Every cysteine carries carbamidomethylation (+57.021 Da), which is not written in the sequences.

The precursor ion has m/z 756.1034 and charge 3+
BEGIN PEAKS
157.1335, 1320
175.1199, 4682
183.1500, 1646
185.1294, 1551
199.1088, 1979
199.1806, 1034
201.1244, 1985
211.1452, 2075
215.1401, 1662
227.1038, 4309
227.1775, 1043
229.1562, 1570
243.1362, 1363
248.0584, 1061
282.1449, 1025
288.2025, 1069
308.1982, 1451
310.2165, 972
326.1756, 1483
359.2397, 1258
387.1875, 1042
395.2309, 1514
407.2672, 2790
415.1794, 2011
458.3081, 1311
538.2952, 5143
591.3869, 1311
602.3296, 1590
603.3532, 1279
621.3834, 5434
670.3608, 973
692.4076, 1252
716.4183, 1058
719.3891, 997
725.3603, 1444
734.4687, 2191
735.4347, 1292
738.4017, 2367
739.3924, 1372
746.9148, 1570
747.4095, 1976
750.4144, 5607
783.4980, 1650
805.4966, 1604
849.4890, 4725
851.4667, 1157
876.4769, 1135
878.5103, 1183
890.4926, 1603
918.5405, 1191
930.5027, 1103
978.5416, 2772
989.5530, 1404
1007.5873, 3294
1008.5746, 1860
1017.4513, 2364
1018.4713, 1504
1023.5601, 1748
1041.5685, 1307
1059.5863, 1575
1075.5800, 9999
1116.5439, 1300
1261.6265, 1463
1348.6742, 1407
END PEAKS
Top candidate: LAPPLVTLLSGEPEVQ[+0.9840]YVALR
Match confidence: 0.99
PTMs: deamidation on Q16 | Elemental formula: C105H172N24O31 | Precursor mass error: +11.6 ppm | Cleavages seen: 13 of 20 | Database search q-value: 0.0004 | Protein: AP-2 complex subunit beta (AP2B1, P63010)
Fragment matches:
  1075.58 y(9)+
  750.41 y(6)+
  621.38 y(5)+
  538.30 y(9)++
  849.49 y(7)+
  175.12 y(1)+
  407.27 int(PPLV)
  978.54 y(8)+
  185.13 b(2)+
  1261.63 y(11)+
  308.20 int(PPL)
  1348.67 y(12)+
  157.13 a(2)+
  591.39 b(6)+
  458.31 y(4)+
  1041.57 y(19)++
  359.24 y(3)+
  288.20 y(2)+
  387.19 int(LSGE)

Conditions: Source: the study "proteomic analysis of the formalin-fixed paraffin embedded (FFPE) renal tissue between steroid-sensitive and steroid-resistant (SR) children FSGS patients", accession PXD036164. Organism: Homo sapiens. Recorded for this sample: material: kidney biopsy, formalin-fixed paraffin-embedded; clinical group: focal segmental glomerulosclerosis (children). Enzyme used for proteolysis: trypsin. Acquisition: HCD on Q Exactive HF.